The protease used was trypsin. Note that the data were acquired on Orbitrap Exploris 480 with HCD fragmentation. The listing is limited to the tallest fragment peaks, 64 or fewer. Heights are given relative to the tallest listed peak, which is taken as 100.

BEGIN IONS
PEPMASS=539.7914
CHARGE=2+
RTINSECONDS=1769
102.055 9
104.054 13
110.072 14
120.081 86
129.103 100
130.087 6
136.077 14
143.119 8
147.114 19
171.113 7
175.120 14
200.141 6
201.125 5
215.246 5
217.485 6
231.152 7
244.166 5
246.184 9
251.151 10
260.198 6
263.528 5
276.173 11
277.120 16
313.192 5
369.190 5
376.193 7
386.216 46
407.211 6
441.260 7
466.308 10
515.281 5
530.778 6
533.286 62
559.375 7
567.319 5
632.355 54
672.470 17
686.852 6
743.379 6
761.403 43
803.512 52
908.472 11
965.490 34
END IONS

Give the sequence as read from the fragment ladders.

Since the precursor at m/z 539.7914 has charge 2+, its neutral mass is 1077.568 Da.

y ions, from the C-terminus, starting at water plus a proton (19.018):
y1 175.120: +156.102 = R
y(n) 386.216: +211.096 = a gap that could be N + P
y(n) 533.286: +147.070 = F
y(n) 632.355: +99.069 = V
y(n) 761.403: +129.048 = E
y(n) 908.472: +147.069 = F
y(n) 965.490: +57.018 = G
From the last y ion to the whole peptide (MH+): 113.09 = L/I

What the steps support is LGFEVF{211.096}R; they leave the rest open. Leu and Ile weigh the same, so both are written L.

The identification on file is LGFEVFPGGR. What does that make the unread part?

PGG accounts for the 211.096 gap (calc. 211.096).
Calculated mass 1077.561 Da; observed 1077.568 Da.

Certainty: 0.99
Annotated peaks: 102.055 immonium E, 120.081 immonium F, 143.119 a2, 171.113 b2, 175.120 y1, 277.120 int. FE, 369.190 y4-NH3, 386.216 y4, 533.286 y5, 632.355 y6, 761.403 y7, 908.472 y8, 965.490 y9